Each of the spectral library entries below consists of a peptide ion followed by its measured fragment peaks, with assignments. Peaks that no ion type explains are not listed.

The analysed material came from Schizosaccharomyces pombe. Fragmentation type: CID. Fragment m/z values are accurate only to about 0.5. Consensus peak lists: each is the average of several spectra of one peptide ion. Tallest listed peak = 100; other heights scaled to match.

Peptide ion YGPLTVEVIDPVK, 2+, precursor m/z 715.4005
343.30 66 <y3>; 403.30 19 <a4>; 458.30 84 <y4>; 514.30 26 <b5-H2O>; 532.30 12 <b5>; 571.40 30 <y5>;
605.50 100 <y11^2>; 613.30 36 <b6-H2O>; 631.40 17 <b6>; 670.40 36 <y6>; 706.50 72 <parent-H2O^2>; 742.40 12 <b7-H2O>;
781.50 12 <y7-H2O>; 799.50 79 <y7>; 800.40 16 <y7 iso1>; 841.40 15 <b8-H2O>; 859.40 16 <b8>; 898.50 98 <y8>;
899.50 21 <y8 iso1>; 954.50 32 <b9-H2O>; 972.40 66 <b9>; 973.60 20 <b9 iso1>; 999.50 84 <y9>; 1000.50 20 <y9 iso1>;
1069.50 12 <b10-H2O>; 1087.40 46 <b10>; 1088.60 14 <b10 iso1>; 1283.60 14 <b12>
P(correct): 99%

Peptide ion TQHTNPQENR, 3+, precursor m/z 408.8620
289.20 7 <y2>; 322.20 100 <y5^2>; 418.20 23 <y3>; 419.20 3 <y3 iso1>; 468.90 4 <b8^2>; 498.40 4 <y8^2>;
546.30 5 <y4>; 564.30 10 <b5-H2O>; 582.20 35 <b5>; 643.40 7 <y5>; 644.40 2 <y5 iso1>
P(correct): 99%

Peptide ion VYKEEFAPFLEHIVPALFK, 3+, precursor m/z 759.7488
520.40 14 <b4>; 575.40 25 <y5>; 672.60 100 <y17^3>; 674.40 21 <y6>; 706.10 45 <y12^2>; 726.90 35 <y18^3>;
741.70 44 <y13^2>; 745.80 12 <b12^2>; 787.50 15 <y7>; 815.40 30 <y14^2>; 867.60 11 <b7>; 879.80 40 <y15^2>;
924.80 17 <y8>; 925.80 10 <y8 iso1>; 944.30 55 <y16^2>; 1008.50 30 <y17^2>
P(correct): 99%

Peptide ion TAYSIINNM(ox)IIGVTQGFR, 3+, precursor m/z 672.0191
322.30 11 <y2>; 379.20 33 <y3>; 439.30 14 <y8^2 or b8^2>; 507.30 24 <y4>; 518.20 11 <b5-H2O>; 536.20 12 <b5>;
569.30 22 <y10^2 or b10^2>; 608.40 52 <y5>; 609.40 13 <y5 iso1>; 626.00 62 <b11^2>; 626.50 18 <y11^2>; 649.40 20 <b6>;
654.30 37 <b12^2>; 704.00 37 <b13^2>; 707.40 14 <y6>; 731.10 11 <y13-H2O^2>; 740.10 41 <y13^2>; 745.50 12 <b14-H2O^2 or b7-H2O>;
754.60 24 <b14^2>; 764.40 100 <y7>; 765.40 24 <y7 iso1>; 818.60 14 <b15^2>; 847.20 39 <b16^2>; 877.50 33 <y8 or b8>;
920.70 32 <b17^2>; 1024.40 11 <b9>; 1137.50 27 <b10 or y10>
P(correct): 99%

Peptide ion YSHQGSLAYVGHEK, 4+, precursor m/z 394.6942
136.10 19 <Imm-Y>; 366.80 18 <y6^2>; 370.20 7 <b3-H2O>; 387.50 27 <b7^2>; 402.30 16 <y7^2>; 422.90 9 <b8^2>;
442.70 11 <y12^3>; 458.90 15 <y8^2>; 470.20 47 <y4>; 471.70 100 <y13^3>; 495.50 13 <b9-H2O^2>; 504.20 11 <b9^2>;
530.80 7 <y10^2>; 569.40 19 <y5>; 732.40 7 <y6>; 844.30 7 <b8>
P(correct): 99%

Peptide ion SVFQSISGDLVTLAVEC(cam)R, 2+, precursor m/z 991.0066
335.20 19 <y2>; 464.30 31 <y3>; 563.20 54 <y4>; 634.40 100 <y5>; 635.30 14 <y5 iso1>; 747.40 24 <y6>;
848.50 81 <y7>; 849.50 22 <y7 iso1>; 947.60 34 <y8>; 1060.70 20 <y9>; 1133.60 25 <b11>; 1134.60 12 <b11 iso1>;
1175.60 23 <y10>; 1232.70 30 <y11>; 1233.70 14 <y11 iso1>; 1319.70 40 <y12>; 1329.70 32 <b13-H2O>
P(correct): 99%